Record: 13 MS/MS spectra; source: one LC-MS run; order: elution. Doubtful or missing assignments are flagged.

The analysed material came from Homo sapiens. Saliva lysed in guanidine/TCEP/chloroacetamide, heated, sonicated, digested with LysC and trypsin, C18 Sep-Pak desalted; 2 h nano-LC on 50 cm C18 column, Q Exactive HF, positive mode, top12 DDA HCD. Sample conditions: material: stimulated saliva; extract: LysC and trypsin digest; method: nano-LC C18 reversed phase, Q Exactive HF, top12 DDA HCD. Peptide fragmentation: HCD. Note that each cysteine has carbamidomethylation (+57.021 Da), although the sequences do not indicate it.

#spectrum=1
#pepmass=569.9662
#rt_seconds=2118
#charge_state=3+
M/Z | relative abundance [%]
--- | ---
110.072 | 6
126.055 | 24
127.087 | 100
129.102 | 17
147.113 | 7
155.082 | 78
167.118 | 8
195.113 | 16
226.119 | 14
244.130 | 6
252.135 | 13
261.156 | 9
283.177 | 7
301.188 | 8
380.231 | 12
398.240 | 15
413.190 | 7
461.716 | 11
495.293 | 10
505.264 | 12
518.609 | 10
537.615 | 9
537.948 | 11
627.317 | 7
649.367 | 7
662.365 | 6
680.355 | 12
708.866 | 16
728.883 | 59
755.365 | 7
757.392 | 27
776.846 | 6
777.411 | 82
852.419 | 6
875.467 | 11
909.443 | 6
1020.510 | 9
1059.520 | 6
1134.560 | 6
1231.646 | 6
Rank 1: GPPPQGGNKPQ[Deamidated]GPPPPGK
Conf.: 0.90
Next best: GPPPQGGN[Deamidated]KPQGPPPPGK (confidence 0.05)
Positional isomers that this scan does not fully resolve.
Mass error: +1.6 ppm
Peak annotations, taking the likeliest candidate: 147.113 y1, 301.188 y3, 398.240 y4, 495.293 y5, 649.367 y7, 875.467 y9, 1231.646 y13, 680.355 y14++, 728.883 y15++, 777.411 y16++, 518.609 y16+++, 155.082 b2, 252.135 b3, 1059.520 b11, 129.102 y1-H2O, 283.177 y3-H2O, 380.231 y4-H2O, 127.087 a2, 167.118 PP-CO internal, 195.113 PP internal, 226.119 PQ internal

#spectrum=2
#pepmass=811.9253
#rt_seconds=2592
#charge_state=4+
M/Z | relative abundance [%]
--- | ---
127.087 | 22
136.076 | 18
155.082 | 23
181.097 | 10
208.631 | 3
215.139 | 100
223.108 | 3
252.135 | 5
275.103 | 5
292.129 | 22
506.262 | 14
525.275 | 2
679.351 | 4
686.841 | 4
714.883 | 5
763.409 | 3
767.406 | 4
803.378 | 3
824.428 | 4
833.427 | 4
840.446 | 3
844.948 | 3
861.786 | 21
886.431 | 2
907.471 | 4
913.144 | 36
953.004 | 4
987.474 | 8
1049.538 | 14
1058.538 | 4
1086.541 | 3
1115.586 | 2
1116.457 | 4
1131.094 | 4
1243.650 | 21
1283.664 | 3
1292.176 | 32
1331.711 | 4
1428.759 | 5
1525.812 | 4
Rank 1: PGKPQGPPPQGGNKPQGPPPPGKPQGPPPQGGSK
Conf.: 0.90
Mass error: -5.6 ppm; Source protein: Basic salivary proline-rich protein 2 (PRB2, P02812)
Peak annotations: 767.406 y8, 824.428 y9, 1049.538 y11, 525.275 y11++, 1331.711 y14, 1428.759 y15, 714.883 y15++, 1525.812 y16, 763.409 y16++, 840.446 y18++, 953.004 y20++, 1131.094 y24++, 1243.650 y26++, 1292.176 y27++, 861.786 y27+++, 913.144 y29+++, 155.082 b2, 1283.664 y27-NH3++, 127.087 a2, 252.135 GPP internal

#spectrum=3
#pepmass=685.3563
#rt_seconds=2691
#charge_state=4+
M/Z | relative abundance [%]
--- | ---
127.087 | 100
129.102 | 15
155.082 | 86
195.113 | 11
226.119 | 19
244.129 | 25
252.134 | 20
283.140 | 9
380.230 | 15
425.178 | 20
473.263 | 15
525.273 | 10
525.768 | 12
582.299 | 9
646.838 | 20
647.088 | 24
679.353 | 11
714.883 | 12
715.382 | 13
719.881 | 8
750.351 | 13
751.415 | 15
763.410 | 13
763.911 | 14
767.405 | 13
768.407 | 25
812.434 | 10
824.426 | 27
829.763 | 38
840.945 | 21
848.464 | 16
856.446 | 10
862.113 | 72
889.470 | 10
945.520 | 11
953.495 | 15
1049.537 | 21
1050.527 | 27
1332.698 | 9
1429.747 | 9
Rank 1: GPPPQGGNKPQGPPPPGKPQ[Deamidated]GPPPQGGSK
Conf.: 0.90
Mass error: +0.9 ppm; Source protein: Basic salivary proline-rich protein 2 (PRB2, P02812)
Peak annotations: 767.405 y8, 824.426 y9, 1050.527 y11, 525.768 y11++, 1332.698 y14, 1429.747 y15, 715.382 y15++, 763.911 y16++, 812.434 y17++, 840.945 y18++, 953.495 y20++, 829.763 y26+++, 862.113 y27+++, 646.838 y27++++, 155.082 b2, 252.134 b3, 129.102 y1-H2O, 127.087 a2, 195.113 PP internal, 226.119 PQ internal, 283.140 PQG internal, 380.230 PPGK internal, 582.299 PQGGNK internal, 647.088 y27++++ iso1

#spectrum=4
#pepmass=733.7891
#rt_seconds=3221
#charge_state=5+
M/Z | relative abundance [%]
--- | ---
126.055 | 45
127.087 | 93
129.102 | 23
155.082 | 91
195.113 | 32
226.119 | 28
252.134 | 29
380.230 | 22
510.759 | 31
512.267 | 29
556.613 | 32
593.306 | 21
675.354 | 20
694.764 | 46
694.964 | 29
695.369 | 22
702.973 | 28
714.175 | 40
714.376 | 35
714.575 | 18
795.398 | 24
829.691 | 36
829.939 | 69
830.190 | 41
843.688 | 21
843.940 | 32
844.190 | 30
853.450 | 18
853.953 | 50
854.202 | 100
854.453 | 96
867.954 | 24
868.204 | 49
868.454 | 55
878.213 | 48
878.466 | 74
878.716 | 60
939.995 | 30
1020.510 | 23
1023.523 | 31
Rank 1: GPPPPPGKPQGPPPQGGNKPQGPPPPGKPQGPPAQGGSK isolated at M+1
Conf.: 0.40
Next best: GPPPPPGKPQGPPPQGGN[Deamidated]KPQGPPPPGKPQGPPAQGGSK (confidence 0.10); GPPPPPGKPQGPPPQ[Deamidated]GGNKPQGPPPPGKPQGPPAQGGSK (confidence 0.05); GPPPPPGKPQ[Deamidated]GPPPQGGNKPQGPPPPGKPQGPPAQGGSK (confidence 0.05)
Peak annotations, taking the likeliest candidate: 1023.523 y11, 512.267 y11++, 939.995 y20++, 155.082 b2, 252.134 b3, 129.102 y1-H2O, 127.087 a2

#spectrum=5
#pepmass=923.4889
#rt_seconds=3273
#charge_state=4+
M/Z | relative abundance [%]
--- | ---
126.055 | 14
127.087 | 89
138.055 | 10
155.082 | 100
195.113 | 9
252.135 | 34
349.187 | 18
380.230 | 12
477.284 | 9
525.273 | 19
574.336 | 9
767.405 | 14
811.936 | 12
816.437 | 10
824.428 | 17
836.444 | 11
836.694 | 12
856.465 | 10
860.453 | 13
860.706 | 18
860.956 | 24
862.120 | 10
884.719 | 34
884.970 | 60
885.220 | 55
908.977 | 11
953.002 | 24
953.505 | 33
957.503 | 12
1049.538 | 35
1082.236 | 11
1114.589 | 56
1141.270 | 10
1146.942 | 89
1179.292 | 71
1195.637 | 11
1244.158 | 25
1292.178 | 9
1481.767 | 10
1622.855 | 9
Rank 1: GPPPPPGKPQGPPPQGGNKPQGPPPPGKPQGPPPQGGSK isolated at M+1
Conf.: 0.85
Source protein: Basic salivary proline-rich protein 2 (PRB2, P02812)
Peak annotations: 767.405 y8, 824.428 y9, 1049.538 y11, 525.273 y11++, 1622.855 y17, 811.936 y17++, 953.002 y20++, 1292.178 y27++, 1481.767 y31++, 1082.236 y34+++, 1114.589 y35+++, 1146.942 y36+++, 860.453 y36++++, 1179.292 y37+++, 884.719 y37++++, 908.977 y38++++, 155.082 b2, 252.135 b3, 349.187 b4, 127.087 a2, 195.113 PP internal, 380.230 PPGK internal, 477.284 PPPGK internal, 574.336 PPPPGK internal, 860.706 y36++++ iso1, 860.956 y36++++ iso2, 884.970 y37++++ iso1, 885.220 y37++++ iso2, 953.505 y20++ iso1

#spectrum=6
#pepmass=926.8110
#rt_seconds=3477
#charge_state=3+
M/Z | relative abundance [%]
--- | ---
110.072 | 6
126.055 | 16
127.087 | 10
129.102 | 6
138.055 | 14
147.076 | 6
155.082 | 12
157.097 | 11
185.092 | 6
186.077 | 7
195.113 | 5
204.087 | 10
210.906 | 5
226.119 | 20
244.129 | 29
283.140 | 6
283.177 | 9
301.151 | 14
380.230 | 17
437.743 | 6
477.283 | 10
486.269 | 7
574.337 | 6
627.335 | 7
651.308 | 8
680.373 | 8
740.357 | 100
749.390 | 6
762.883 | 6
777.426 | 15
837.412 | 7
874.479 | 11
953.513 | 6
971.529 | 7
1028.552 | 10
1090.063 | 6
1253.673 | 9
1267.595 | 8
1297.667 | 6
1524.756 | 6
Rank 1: SPPGKPQGPPPQGGNQPQGPPPPPGKPQG isolated at M+1
Conf.: 0.90
Peak annotations: 301.151 y3, 486.269 y5, 680.373 y7, 777.426 y8, 874.479 y9, 437.743 y9++, 971.529 y10, 1028.552 y11, 1253.673 y13, 627.335 y13++, 185.092 b2, 749.390 b8, 1524.756 b16, 762.883 b16++, 283.140 y3-H2O, 157.097 a2, 283.177 PGK internal, 380.230 PPGK internal, 477.283 PPGKP internal, 574.337 PPPPGK internal

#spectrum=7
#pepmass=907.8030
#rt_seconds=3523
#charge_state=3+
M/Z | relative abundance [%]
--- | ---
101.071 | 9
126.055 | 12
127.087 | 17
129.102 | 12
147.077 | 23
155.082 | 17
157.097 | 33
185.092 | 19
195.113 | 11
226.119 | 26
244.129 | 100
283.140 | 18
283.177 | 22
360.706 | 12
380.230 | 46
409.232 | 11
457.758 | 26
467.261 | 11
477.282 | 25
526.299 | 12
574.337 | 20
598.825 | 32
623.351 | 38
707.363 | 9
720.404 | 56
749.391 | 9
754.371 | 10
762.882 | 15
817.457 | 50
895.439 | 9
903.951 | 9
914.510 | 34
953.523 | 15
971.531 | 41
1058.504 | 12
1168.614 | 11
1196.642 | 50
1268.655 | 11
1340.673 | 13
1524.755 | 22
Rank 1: SPPGKPQGPPPQGGNQPQGPPPPPGKPQ isolated at M+1
Conf.: 0.90
Peak annotations: 147.077 y1, 244.129 y2, 526.299 y5, 623.351 y6, 720.404 y7, 360.706 y7++, 817.457 y8, 409.232 y8++, 914.510 y9, 457.758 y9++, 971.531 y10, 1196.642 y12, 598.825 y12++, 1268.655 y26++, 185.092 b2, 467.261 b5, 749.391 b8, 1168.614 b12, 1524.755 b16, 762.882 b16++, 903.951 b19++, 226.119 y2-H2O, 754.371 b16-NH3++, 895.439 b19-NH3++, 157.097 a2, 127.087 PG-CO internal, 155.082 PG internal, 195.113 PP internal, 283.140 PQG internal, 283.177 PGK internal, 380.230 PPGK internal, 477.282 PPGKP internal, 574.337 PPPPGK internal, 101.071 immonium Q

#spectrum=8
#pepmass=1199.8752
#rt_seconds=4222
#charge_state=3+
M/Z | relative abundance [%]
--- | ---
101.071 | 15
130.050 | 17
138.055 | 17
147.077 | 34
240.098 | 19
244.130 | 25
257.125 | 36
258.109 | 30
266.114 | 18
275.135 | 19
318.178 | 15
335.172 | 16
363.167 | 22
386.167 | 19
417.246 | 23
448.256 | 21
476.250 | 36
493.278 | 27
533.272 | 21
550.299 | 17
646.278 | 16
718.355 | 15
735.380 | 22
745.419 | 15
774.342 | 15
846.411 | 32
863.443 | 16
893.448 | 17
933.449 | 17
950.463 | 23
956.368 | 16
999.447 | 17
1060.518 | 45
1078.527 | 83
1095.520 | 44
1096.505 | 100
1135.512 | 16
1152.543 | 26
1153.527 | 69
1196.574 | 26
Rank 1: QGPPLGGQQSQPSAGDGNQDDGPQQGPPQQGGQQ[Deamidated]QQ
Conf.: 0.40
Next best: QGPPLGGQQSQPSAGDGNQDDGPQQGPPQQGGQ[Deamidated]QQQ (confidence 0.40); QGPPLGGQQSQPSAGDGNQDDGPQQGPPQQGGQQQQ isolated at M+1 (confidence 0.05)
Peak annotations, taking the likeliest candidate: 147.077 y1, 275.135 y2, 646.278 y6, 774.342 y7, 999.447 y9, 1096.505 y10, 1153.527 y11, 493.278 b5, 550.299 b6, 735.380 b8, 863.443 b9, 950.463 b10, 1078.527 b11, 130.050 y1-NH3, 257.125 y2-H2O, 258.109 y2-NH3, 386.167 y3-H2O, 266.114 b3-NH3, 363.167 b4-NH3, 476.250 b5-NH3, 533.272 b6-NH3, 718.355 b8-NH3, 846.411 b9-NH3, 933.449 b10-NH3, 1060.518 b11-H2O, 101.071 a1

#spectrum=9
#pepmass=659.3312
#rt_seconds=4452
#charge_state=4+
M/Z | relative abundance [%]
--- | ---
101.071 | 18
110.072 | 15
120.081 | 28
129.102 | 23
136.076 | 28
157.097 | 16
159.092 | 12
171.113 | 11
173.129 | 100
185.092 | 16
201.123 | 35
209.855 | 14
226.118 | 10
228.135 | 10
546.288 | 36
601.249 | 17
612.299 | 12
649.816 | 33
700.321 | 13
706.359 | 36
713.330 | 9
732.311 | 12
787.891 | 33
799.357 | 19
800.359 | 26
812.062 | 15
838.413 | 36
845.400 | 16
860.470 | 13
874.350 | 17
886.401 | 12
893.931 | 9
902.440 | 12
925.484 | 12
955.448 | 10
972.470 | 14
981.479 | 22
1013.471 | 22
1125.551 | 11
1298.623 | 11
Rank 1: TVPSSSLGTQTYICNVNHKPSNTK isolated at M+1
Conf.: 0.90
Peak annotations: 546.288 y5, 925.484 y8, 1298.623 y11, 649.816 y11++, 706.359 y12++, 787.891 y13++, 838.413 y14++, 902.440 y15++, 981.479 y17++, 201.123 b2, 129.102 y1-H2O, 893.931 y15-NH3++, 972.470 y17-H2O++, 173.129 a2, 157.097 PS-CO internal, 171.113 LG internal, 185.092 PS internal, 101.071 immonium Q, 110.072 immonium H, 136.076 immonium Y

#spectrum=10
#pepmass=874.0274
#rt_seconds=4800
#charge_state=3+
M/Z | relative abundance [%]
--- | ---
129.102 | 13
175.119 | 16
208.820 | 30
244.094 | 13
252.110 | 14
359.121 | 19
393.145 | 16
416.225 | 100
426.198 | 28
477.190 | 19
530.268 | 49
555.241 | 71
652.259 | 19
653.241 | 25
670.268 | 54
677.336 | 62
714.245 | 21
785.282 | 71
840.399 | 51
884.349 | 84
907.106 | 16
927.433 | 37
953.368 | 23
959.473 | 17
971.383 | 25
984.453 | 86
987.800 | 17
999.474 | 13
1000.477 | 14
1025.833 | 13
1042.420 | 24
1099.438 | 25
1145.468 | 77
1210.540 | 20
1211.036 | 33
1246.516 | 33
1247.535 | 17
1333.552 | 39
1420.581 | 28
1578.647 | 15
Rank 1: NHMCGNAVSAGTSSTCGSYFNPGSR isolated at M+1
Conf.: 0.85
Peak annotations: 175.119 y1, 416.225 y4, 530.268 y5, 677.336 y6, 840.399 y7, 927.433 y8, 984.453 y9, 252.110 b2, 714.245 b6, 785.282 b7, 393.145 b7++, 884.349 b8, 971.383 b9, 1042.420 b10, 1099.438 b11, 953.368 b9-H2O, 477.190 b9-H2O++

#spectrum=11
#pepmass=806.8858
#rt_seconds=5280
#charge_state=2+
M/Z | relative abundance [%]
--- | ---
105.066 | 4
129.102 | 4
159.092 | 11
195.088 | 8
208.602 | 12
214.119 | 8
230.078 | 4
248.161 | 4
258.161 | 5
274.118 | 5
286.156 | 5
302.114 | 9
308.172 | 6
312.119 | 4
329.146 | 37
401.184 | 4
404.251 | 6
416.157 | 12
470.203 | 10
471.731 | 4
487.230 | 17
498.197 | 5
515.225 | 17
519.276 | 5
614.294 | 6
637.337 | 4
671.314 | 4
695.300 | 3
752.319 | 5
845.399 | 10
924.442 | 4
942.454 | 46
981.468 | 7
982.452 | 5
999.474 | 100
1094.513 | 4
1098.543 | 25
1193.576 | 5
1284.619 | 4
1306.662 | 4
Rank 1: VNDWVGPPNDN[Deamidated]GVTK
Conf.: 0.99
Mass error: +2.6 ppm
Peak annotations: 248.161 y2, 404.251 y4, 519.276 y5, 845.399 y8, 942.454 y9, 471.731 y9++, 999.474 y10, 1098.543 y11, 1284.619 y12, 214.119 b2, 329.146 b3, 515.225 b4, 614.294 b5, 671.314 b6, 129.102 y1-H2O, 924.442 y9-H2O, 981.468 y10-H2O, 982.452 y10-NH3, 312.119 b3-NH3, 498.197 b4-NH3, 487.230 a4, 230.078 ND internal, 258.161 WV-CO internal, 274.118 DW-CO internal, 286.156 WV internal, 302.114 DW internal, 401.184 DWV internal, 416.157 NDW internal, 159.092 immonium W

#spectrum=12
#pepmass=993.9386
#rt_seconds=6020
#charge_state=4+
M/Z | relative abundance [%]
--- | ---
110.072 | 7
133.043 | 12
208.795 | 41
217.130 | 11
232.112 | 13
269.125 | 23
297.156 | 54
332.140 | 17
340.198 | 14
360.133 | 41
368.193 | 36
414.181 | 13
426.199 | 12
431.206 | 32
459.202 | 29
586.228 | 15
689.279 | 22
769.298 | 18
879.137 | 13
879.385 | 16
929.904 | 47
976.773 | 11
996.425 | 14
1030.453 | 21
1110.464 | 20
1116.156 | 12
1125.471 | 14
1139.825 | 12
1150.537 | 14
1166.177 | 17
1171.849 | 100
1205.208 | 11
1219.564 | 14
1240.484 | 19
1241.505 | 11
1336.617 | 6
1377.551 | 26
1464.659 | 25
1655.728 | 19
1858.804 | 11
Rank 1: AGACVPAQECPCYAHGTVLAPGEVVHDEGAVCSCTGGK isolated at M+1
Conf.: 0.90
Source protein: Mucin-5B (MUC5B, Q9HC84); Protein positions: 743-780
Peak annotations: 769.298 y7, 996.425 y10, 1125.471 y11, 1240.484 y12, 1377.551 y13, 689.279 y13++, 1858.804 y18, 929.904 y18++, 1150.537 y23++, 1464.659 y28++, 976.773 y28+++, 1171.849 y33+++, 360.133 b4, 459.202 b5, 332.140 a4, 431.206 a5, 297.156 PAQ internal, 426.199 PAQE internal, 586.228 PAQEC internal, 110.072 immonium H, 133.043 immonium C(cam)

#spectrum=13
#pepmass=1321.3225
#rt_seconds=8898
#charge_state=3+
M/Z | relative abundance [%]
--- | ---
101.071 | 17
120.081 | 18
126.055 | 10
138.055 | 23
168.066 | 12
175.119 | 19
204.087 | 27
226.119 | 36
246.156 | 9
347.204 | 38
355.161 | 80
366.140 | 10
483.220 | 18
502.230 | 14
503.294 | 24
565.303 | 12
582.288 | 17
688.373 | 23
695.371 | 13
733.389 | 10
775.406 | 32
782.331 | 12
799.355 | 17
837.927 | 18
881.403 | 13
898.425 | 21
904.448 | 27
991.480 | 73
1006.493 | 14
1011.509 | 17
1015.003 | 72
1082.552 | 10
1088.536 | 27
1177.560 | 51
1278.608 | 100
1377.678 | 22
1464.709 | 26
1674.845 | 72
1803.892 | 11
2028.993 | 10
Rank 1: STQPDGNVVIACLVQGFFPQEPLSVTWSESGQGVTAR
Conf.: 0.99
Mass error: +3.5 ppm; Source protein: Immunoglobulin heavy constant alpha 1 (IGHA1, P01876); Protein positions: 15-51
Peak annotations: 175.119 y1, 246.156 y2, 347.204 y3, 503.294 y5, 688.373 y7, 775.406 y8, 904.448 y9, 991.480 y10, 1177.560 y11, 1278.608 y12, 1377.678 y13, 1464.709 y14, 1674.845 y16, 837.927 y16++, 1803.892 y17, 2028.993 y19, 1015.003 y19++, 1088.536 y20++, 799.355 b8, 898.425 b9, 1011.509 b10, 1082.552 b11, 1006.493 y19-NH3++, 782.331 b8-NH3, 881.403 b9-NH3, 226.119 QP internal, 355.161 PQE internal, 483.220 PDGNV internal, 502.230 FPQE internal, 582.288 PDGNVV internal, 101.071 immonium Q, 120.081 immonium F